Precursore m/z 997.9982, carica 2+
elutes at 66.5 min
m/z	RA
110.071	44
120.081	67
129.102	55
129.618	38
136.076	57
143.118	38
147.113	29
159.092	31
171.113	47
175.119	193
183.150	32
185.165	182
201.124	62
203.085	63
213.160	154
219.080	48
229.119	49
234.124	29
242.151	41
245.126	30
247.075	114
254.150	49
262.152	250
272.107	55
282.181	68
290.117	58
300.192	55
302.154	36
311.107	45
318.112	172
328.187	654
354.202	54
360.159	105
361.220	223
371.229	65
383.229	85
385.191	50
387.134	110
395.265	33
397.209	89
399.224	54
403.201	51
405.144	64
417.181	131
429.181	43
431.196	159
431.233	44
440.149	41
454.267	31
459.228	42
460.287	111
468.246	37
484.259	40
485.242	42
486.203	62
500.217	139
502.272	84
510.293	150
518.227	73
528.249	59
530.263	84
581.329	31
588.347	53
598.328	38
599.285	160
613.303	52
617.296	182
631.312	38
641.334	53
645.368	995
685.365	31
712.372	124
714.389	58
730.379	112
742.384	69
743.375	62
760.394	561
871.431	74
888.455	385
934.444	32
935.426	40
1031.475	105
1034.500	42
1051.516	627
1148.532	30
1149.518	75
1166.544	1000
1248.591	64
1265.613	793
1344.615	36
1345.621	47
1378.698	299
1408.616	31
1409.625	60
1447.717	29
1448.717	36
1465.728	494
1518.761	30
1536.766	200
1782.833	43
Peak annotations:
| m/z | ion |
|---|---|
| 136.076 | immonium Y |
| 175.119 | y1 |
| 185.165 | a2 |
| 201.124 | internal SL |
| 203.085 | internal MA |
| 213.160 | b2 |
| 219.080 | internal DM-CO |
| 229.119 | internal LD |
| 245.126 | y2-NH3 |
| 247.075 | internal DM |
| 262.152 | y2 |
| 272.107 | internal MAS-H2O |
| 290.117 | internal MAS |
| 300.192 | a3 |
| 318.112 | internal DMA |
| 328.187 | b3 |
| 360.159 | internal LDM |
| 361.220 | y3 |
| 371.229 | internal ASLV |
| 403.201 | internal MASL |
| 405.144 | internal DMAS |
| 431.196 | internal LDMA |
| 431.233 | a4 |
| 459.228 | b4 |
| 460.287 | y4 |
| 502.272 | a5 |
| 530.263 | b5 |
| 588.347 | y5 |
| 599.285 | b6-H2O |
| 617.296 | b6 |
| 645.368 | y6 |
| 712.372 | b7-H2O |
| 730.379 | b7 |
| 742.384 | y7-H2O |
| 743.375 | y7-NH3 |
| 760.394 | y7 |
| 871.431 | y8-NH3 |
| 888.455 | y8 |
| 1034.500 | y9-NH3 |
| 1051.516 | y9 |
| 1148.532 | y10-H2O |
| 1149.518 | y10-NH3 |
| 1166.544 | y10 |
| 1248.591 | y11-NH3 |
| 1265.613 | y11 |
| 1378.698 | y12 |
| 1447.717 | y13-H2O |
| 1448.717 | y13-H2O M+1 |
| 1465.728 | y13 |
| 1518.761 | y14-H2O |
| 1536.766 | y14 |
| 1782.833 | y16 |
First choice: VLDMASLVDYQN[Deamidated]GQVVSR (prob. 0.99)
Elemental formula: C85H139N23O30S
Calculated monoisotopic mass: 1993.9779 Da
Share of listed intensity explained: 79%
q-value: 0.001
Protein: Cupin domain-containing protein (GQ588_05095, A0A857DIN8)
Residues the ladder does not order: V1-L2

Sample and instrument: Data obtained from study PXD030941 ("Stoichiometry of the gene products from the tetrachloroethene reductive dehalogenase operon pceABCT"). The sample comes from Dehalobacter restrictus. The proteins had been digested by trypsin. Recorded with HCD fragmentation (instrument: Orbitrap Exploris 480).